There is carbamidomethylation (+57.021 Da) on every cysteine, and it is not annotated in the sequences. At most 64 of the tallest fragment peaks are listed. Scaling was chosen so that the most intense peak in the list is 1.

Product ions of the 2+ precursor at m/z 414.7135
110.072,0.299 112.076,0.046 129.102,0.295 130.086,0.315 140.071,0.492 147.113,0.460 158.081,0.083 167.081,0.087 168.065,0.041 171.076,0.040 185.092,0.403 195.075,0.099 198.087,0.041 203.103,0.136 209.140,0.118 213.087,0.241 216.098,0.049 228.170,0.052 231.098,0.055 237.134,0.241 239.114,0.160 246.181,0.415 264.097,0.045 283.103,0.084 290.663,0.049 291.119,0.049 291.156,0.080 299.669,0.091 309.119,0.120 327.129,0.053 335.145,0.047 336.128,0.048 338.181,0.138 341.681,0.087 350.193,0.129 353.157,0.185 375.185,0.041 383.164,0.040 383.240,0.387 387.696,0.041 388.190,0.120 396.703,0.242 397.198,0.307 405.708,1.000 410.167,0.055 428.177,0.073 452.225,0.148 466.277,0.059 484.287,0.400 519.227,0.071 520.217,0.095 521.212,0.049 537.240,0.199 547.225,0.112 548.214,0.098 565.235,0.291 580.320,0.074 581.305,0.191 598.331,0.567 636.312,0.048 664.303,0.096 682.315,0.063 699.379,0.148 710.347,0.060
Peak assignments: 147.113 = y1+, 246.181 = y2+, 383.240 = y3+, 484.287 = y4+, 598.331 = y5+, 299.669 = y5++, 699.379 = y6+, 350.193 = y6++, 231.098 = b2+, 682.315 = b6+, 129.102 = y1-H2O+, 130.086 = y1-NH3+, 228.170 = y2-H2O+, 466.277 = y4-H2O+, 580.320 = y5-H2O+, 581.305 = y5-NH3+, 290.663 = y5-H2O++, 291.156 = y5-NH3++, 341.681 = y6-NH3++, 213.087 = b2-H2O+, 327.129 = b3-H2O+, 428.177 = b4-H2O+, 565.235 = b5-H2O+, 664.303 = b6-H2O+, 203.103 = a2+, 405.708 = parent-H2O++, 198.087 = int. TN-H2O, 209.140 = int. HV-CO, 216.098 = int. TN, 237.134 = int. HV, 239.114 = int. TH, 335.145 = int. NTH-H2O, 338.181 = int. THV, 353.157 = int. NTH, 452.225 = int. NTHV, 110.072 = H immonium
Potential peptides: {"ETNTHVK": "99%"}
Modifications: none
Chemical formula: C34H57N11O13
Calculated mass: 827.4137 Da
Precursor error: -1.5 ppm
Explained intensity: 69%
Bond coverage: 6 of 6
Residues the ladder does not order: none

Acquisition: Sample origin: Homo sapiens. Dissociation method: HCD.